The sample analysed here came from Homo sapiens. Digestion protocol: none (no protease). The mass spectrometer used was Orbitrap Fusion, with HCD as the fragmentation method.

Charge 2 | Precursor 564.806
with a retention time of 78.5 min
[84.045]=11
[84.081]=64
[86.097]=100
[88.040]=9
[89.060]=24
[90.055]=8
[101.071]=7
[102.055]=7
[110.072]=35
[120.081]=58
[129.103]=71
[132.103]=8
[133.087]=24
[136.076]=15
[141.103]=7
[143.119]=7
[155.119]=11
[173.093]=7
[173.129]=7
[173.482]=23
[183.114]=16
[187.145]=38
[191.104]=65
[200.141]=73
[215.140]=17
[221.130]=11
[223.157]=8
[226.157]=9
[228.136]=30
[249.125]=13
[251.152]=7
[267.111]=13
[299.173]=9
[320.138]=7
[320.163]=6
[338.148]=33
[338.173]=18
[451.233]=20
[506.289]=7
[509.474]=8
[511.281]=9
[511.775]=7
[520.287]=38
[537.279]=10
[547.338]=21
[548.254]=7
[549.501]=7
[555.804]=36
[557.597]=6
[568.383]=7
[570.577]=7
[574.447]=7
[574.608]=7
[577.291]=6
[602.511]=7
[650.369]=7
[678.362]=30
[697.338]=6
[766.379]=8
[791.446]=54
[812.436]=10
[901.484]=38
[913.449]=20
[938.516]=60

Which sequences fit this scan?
{"NLAEHILFTA": "secure, 99%"}

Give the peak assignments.
imm(E-H2O) = 84.045 | imm(L/I) = 86.097 | y1 = 90.055 | imm(E) = 102.055 | imm(H) = 110.072 | imm(F) = 120.081 | y2-H2O = 173.093 | y2 = 191.104 | a2 = 200.141 | FT-CO internal = 221.130 | HI-CO internal = 223.157 | b2 = 228.136 | FT internal = 249.125 | HI internal = 251.152 | EH internal = 267.111 | b3 = 299.173 | AEH-H2O internal = 320.138 | y3-H2O = 320.163 | AEH internal = 338.148 | y3 = 338.173 | LAEH internal = 451.233 | b9-H2O 2+ = 511.281 | b9-NH3 2+ = 511.775 | b9 2+ = 520.287 | b5-NH3 = 548.254 | parent-H2O 2+ = 555.804 | a6 = 650.369 | b6 = 678.362 | b7 = 791.446 | y7-H2O = 812.436 | y8 = 901.484 | b8 = 938.516

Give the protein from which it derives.
Glycerol-3-phosphate acyltransferase 1, mitochondrial (GPAM, Q9HCL2), residues 467 to 476.

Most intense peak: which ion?
Identity of m/z 86.097: imm(L/I) - the immonium ion of leucine or isoleucine.

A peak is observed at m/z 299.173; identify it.
That's b3 at m/z 299.173, in other words the first 3 residues (NLA), charge 1+.

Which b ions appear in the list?
b2, b3, b6, b7, b8 and b9.